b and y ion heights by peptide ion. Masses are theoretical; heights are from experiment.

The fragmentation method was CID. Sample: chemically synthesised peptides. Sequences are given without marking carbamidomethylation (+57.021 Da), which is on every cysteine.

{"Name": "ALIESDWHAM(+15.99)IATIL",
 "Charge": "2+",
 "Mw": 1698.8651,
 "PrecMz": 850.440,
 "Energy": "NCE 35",
 "mz": [346.234,417.271,530.355,585.766,629.314,642.308,677.827,701.837,728.350,748.427,758.379,784.893,952.452,1170.525,1283.609,1354.646,1455.694],
 "intensity": [45,91,45,45,45,273,364,91,1000,45,91,864,45,409,500,500,364],
 "label": ["y3+","y4+","y5+","b10++","b6+","b11++","b12++","y12++","b13++","y7+","y13++","b14++","b8+","b10+","b11+","b12+","b13+"]}

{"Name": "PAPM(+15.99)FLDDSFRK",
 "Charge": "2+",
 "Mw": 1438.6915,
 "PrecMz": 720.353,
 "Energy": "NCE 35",
 "mz": [537.314,636.308,647.300,652.341,671.827,673.338,767.368,788.365,880.452,903.392,1027.521,1271.609],
 "intensity": [100,1000,30,120,60,30,50,60,40,40,50,30],
 "label": ["y4+","y10++","b11++","y5+","y11++","b6+","y6+","b7+","y7+","b8+","y8+","y10+"]}

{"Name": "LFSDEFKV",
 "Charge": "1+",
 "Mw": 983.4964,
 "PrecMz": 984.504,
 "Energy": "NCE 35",
 "mz": [348.192,393.250,463.219,522.292,592.261,637.319,724.351,739.330,867.425,871.420],
 "intensity": [40,350,150,260,720,160,550,1000,780,100],
 "label": ["b3+","y3+","b4+","y4+","b5+","y5+","y6+","b6+","b7+","y7+"]}

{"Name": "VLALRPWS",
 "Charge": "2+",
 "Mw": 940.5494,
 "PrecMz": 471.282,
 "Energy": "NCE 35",
 "mz": [213.160,284.197,365.206,389.182,397.281,418.761,421.748,545.283,553.382,658.367,729.404,836.514,842.488],
 "intensity": [340,100,30,120,50,110,40,130,110,160,1000,20,30],
 "label": ["b2+","b3+","y6++","y3+","b4+","b7++","y7++","y4+","b5+","y5+","y6+","b7+","y7+"]}

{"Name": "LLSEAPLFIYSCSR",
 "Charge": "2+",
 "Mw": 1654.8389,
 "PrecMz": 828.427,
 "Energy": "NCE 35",
 "mz": [314.207,422.182,443.250,509.214,514.287,571.787,607.305,671.827,672.277,715.343,724.424,771.885,785.361,871.492,932.429,984.576,1045.514,1142.566,1147.640,1213.603,1234.672,1342.646,1429.678,1481.734],
 "intensity": [10,40,20,130,140,40,50,10,280,230,70,30,210,70,140,120,30,1000,80,150,30,40,80,10],
 "label": ["b3+","y3+","b4+","y4+","b5+","y9++","y10++","y11++","y5+","y12++","b7+","y13++","y6+","b8+","y7+","b9+","y8+","y9+","b10+","y10+","b11+","y11+","y12+","b13+"]}

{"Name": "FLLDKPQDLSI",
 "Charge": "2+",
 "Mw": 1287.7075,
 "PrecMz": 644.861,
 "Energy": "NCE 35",
 "mz": [219.134,261.160,332.218,357.713,374.244,447.245,479.256,489.271,514.785,535.798,571.327,575.304,579.314,617.366,672.356,714.419,800.451,842.477,915.478,957.504,1028.562,1070.588,1157.620],
 "intensity": [370,400,40,10,120,30,110,250,140,320,70,10,980,240,280,80,160,140,450,170,870,1000,90],
 "label": ["y2+","b2+","y3+","b6++","b3+","y4+","b8++","b4+","y9++","b9++","y10++","y5+","b10++","b5+","y6+","b6+","y7+","b7+","y8+","b8+","y9+","b9+","b10+"]}

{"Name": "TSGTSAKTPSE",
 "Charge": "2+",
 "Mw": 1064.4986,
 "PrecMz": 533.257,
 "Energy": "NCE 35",
 "mz": [189.087,235.092,246.108,316.666,332.145,347.156,360.182,416.214,433.193,434.188,439.217,459.730,482.733,505.225,561.288,632.325,633.320,719.357,734.368,820.405,831.421,877.426,918.453],
 "intensity": [128,38,51,26,551,295,26,231,244,192,115,385,115,167,436,667,436,1000,795,192,51,615,282],
 "label": ["b2+","y2+","b3+","y6++","y3+","b4+","y7++","b9++","y4+","b5+","y9++","b10++","y10++","b6+","y5+","y6+","b7+","y7+","b8+","y8+","b9+","y9+","b10+"]}

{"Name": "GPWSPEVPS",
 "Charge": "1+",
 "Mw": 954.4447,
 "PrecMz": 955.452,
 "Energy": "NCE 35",
 "mz": [428.193,528.266,615.298,654.288,753.357,850.409,898.430],
 "intensity": [20,100,20,40,1000,30,30],
 "label": ["b4+","y5+","y6+","b6+","b7+","b8+","y8+"]}

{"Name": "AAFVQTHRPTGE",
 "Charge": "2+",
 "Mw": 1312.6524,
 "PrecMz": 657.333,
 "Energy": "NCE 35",
 "mz": [290.150,306.130,389.218,399.199,403.182,456.246,463.228,504.772,512.762,517.277,555.296,559.283,583.807,586.296,618.325,621.815,696.342,755.383,797.390,911.485,925.449,1024.517,1171.585],
 "intensity": [360,50,140,30,600,50,120,40,570,80,250,560,320,930,110,140,510,300,870,1000,760,180,30],
 "label": ["b3+","y3+","b4+","y7++","y4+","b8++","y8++","b9++","y9++","b5+","b10++","y5+","b11++","y10++","b6+","y11++","y6+","b7+","y7+","b8+","y8+","y9+","y10+"]}

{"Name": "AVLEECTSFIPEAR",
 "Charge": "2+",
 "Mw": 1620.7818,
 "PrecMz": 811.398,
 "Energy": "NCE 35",
 "mz": [246.156,413.239,472.251,542.282,585.336,702.313,726.345,732.404,803.360,819.436,890.392,920.484,1037.461,1080.514,1150.545,1209.557,1338.599,1447.677],
 "intensity": [70,10,1000,20,210,30,60,80,10,60,30,50,130,60,590,40,20,10],
 "label": ["y2+","b4+","y4+","b5+","y5+","b6+","y12++","y6+","b7+","y7+","b8+","y8+","b9+","y9+","b10+","y10+","y11+","b13+"]}

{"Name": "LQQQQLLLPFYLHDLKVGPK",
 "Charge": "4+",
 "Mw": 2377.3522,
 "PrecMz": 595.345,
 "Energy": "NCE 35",
 "mz": [370.208,471.934,509.629,547.324,585.338,626.326,627.705,658.872,707.398,713.077,739.410,763.940,820.482,852.494,877.024,965.578],
 "intensity": [70,220,70,20,10,70,30,20,1000,50,120,250,200,160,30,30],
 "label": ["b3+","y12+++","y13+++","y14+++","y10++","b5+","y16+++","y11++","y12++","y18+++","b6+","y13++","y14++","b7+","y15++","b8+"]}

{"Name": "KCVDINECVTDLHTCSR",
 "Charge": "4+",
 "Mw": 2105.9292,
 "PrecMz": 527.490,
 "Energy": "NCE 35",
 "mz": [308.660,363.510,365.681,387.190,388.201,416.854,422.182,430.203,444.703,459.868,495.227,497.882,503.228,510.218,535.577,544.761,559.752,573.919,610.276,616.312,624.777,660.288,667.789,689.298,730.355,746.319,859.398,860.375],
 "intensity": [10,40,70,190,80,180,30,180,80,220,1000,140,120,240,40,730,120,20,20,180,610,70,70,220,110,40,50,20],
 "label": ["b5++","y9+++","b6++","y6++","b3+","y10+++","y3+","b7++","y7++","y11+++","y8++","y12+++","b4+","b8++","y13+++","y9++","b9++","y14+++","b10++","b5+","y10++","y5+","b11++","y11++","b6+","y12++","b7+","y14++"]}

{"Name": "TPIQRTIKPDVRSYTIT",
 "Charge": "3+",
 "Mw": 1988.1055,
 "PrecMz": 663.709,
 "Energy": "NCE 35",
 "mz": [233.150,312.192,349.203,370.701,405.745,469.793,518.319,526.275,575.833,584.293,590.322,596.352,625.367,646.864,697.399,703.417,740.394,746.933,775.438,810.483,828.465,839.462,878.989,896.010,935.531,938.578,944.536,954.489,1051.542,1150.658,1179.637],
 "intensity": [20,20,20,10,30,240,40,150,260,20,220,30,20,20,30,20,90,10,30,250,80,340,350,150,1000,230,50,30,410,50,30],
 "label": ["y2+","b3+","b6++","y6++","b7++","b8++","b9++","y9++","b10++","y5+","y10++","b5+","b11++","y11++","b6+","b12++","y6+","b13++","y13++","b7+","b14++","y7+","b15++","y15++","b16++","b8+","y16++","y8+","y9+","b10+","y10+"]}